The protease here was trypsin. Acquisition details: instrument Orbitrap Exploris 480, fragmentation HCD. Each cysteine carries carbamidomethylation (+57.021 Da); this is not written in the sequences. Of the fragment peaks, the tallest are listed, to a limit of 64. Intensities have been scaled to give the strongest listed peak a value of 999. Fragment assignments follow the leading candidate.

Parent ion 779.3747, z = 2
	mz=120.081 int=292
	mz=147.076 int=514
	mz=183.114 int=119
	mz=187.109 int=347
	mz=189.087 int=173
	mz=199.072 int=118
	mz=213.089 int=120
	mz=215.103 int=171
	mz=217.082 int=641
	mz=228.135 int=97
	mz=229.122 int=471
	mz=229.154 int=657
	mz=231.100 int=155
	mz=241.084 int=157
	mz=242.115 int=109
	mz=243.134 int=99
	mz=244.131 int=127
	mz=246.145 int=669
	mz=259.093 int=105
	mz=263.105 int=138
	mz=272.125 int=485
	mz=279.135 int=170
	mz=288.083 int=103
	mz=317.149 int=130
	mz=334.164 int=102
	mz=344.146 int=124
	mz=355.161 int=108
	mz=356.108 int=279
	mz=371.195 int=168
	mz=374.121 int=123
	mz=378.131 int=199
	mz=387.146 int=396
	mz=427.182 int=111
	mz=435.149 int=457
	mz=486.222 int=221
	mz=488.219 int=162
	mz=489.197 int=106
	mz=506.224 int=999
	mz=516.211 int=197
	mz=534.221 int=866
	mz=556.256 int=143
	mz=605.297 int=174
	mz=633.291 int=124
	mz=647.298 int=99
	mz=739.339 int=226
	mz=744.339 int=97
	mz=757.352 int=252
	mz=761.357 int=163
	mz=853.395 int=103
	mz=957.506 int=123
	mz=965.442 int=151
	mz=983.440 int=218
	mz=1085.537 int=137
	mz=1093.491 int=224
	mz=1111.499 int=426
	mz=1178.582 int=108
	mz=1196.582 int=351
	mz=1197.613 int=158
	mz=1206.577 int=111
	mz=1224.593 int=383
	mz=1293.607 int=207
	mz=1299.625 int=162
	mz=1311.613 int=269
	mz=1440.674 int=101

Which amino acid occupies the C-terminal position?
V (valine).

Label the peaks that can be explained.
| m/z | ion |
|---|---|
| 334.164 | y3+ +SEV |
| 957.506 | y8+ |
| 259.093 | b2+ +EE |
| 374.121 | b3+ +D |
| 757.352 | b6+ +VQR |
| 983.440 | b8+ +PE |
| 1111.499 | b9+ +Q |
| 556.256 | b9++ |
| 1224.593 | b10+ +I |
| 1311.613 | b11+ +S |
| 1440.674 | b12+ +E |
| 229.122 | y2-H2O+ |
| 241.084 | b2-H2O+ |
| 356.108 | b3-H2O+ |
| 739.339 | b6-H2O+ |
| 965.442 | b8-H2O+ |
| 1093.491 | b9-H2O+ |
| 1206.577 | b10-H2O+ |
| 1293.607 | b11-H2O+ |
| 647.298 | b11-H2O++ |
| 231.100 | a2+ |
| 344.146 | int EDV |
| 355.161 | int PEQ |
| 371.195 | int EQI |

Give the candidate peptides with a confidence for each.
  EEDVQRPEQISEV (0.99)

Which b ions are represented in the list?
b2, b3, b6, b8, b9, b10, b11 and b12.

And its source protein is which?
Aminopeptidase (anpepb.1, A4FUN4), residues 458 to 470.

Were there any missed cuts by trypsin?
None were missed.

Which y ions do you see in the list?
y3 and y8.